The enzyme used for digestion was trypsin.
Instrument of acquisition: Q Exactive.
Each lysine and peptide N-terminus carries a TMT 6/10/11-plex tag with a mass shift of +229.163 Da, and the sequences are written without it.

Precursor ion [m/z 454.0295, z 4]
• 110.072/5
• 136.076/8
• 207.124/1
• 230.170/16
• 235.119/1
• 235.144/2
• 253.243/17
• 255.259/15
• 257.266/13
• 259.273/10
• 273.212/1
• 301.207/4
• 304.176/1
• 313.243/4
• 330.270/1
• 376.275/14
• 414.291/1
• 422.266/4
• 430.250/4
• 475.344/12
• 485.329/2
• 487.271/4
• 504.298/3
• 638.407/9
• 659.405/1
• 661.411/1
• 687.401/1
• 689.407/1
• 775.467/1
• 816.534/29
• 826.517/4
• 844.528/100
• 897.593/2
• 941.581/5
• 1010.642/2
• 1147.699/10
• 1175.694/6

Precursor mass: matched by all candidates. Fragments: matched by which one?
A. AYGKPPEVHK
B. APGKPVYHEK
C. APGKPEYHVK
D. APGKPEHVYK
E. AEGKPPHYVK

E. The b and y ions that match come to 2 for A, 2 for B, 4 for C, 5 for D and 10 for E.

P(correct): 99%
Annotated peaks: 844.528 (b4) | 816.534 (a4) | 230.170 (whole tag) | 376.275 (y1) | 475.344 (y2) | 1147.699 (a7) | 638.407 (y3) | 136.076 (Y immonium) | 1175.694 (b7) | 110.072 (H immonium) | 941.581 (b5) | 430.250 (b2) | 487.271 (b3) | 826.517 (b4-H2O) | 301.207 (b1) | 207.124 (internal-PH-CO) | 273.212 (a1) | 235.119 (internal-PH) | 775.467 (y4)